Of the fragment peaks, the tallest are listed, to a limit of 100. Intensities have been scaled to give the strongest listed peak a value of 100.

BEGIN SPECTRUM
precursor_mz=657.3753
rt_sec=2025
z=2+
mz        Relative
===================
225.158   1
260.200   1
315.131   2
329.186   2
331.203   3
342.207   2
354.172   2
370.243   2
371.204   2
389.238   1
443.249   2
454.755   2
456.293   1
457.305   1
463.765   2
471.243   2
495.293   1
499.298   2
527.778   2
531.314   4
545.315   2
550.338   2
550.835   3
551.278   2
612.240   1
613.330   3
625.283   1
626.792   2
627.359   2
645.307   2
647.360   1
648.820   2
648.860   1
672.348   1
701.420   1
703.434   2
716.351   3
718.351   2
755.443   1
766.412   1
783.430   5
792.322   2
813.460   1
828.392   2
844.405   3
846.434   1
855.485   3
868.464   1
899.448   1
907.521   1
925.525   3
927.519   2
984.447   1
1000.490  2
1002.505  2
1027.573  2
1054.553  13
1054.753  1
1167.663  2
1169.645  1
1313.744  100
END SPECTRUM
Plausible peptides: {"VDRLEGLAAEIK": "99%"}
Modifications: none | Molecular formula: C57H100N16O19 | Error: +0.7 ppm | Share of listed intensity explained: 69% | Backbone bonds with an ion: 6 of 11 | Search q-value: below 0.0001 | Protein: Ketoacyl reductase hetN (hetN, A0A0H3C620) | Position in protein: 37-48 | Precursor neutral mass: 1312.736 Da
Peak annotations:
260.20,y2
342.21,y7-H2O++
354.17,b3-NH3
371.20,b3
389.24,y3
443.25,y4-NH3
463.77,y9-NH3++
527.78,b10++
531.31,y5
550.34,y10++
550.84,y10++ iso1
613.33,b5
627.36,y6-NH3
648.86,precursor-NH3++
701.42,y7
755.44,a7
766.41,b7-NH3
783.43,b7
925.53,b9
1054.55,b10
1313.74,precursor

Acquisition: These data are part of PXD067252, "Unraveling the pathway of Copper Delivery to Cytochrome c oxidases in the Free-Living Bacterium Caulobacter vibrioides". The sample analysed here came from Caulobacter vibrioides NA1000. Sample details: strain: NA1000; material: whole cells. Enzymatic digestion was performed using trypsin. The mass spectrometer used for acquisition was timsTOF Pro.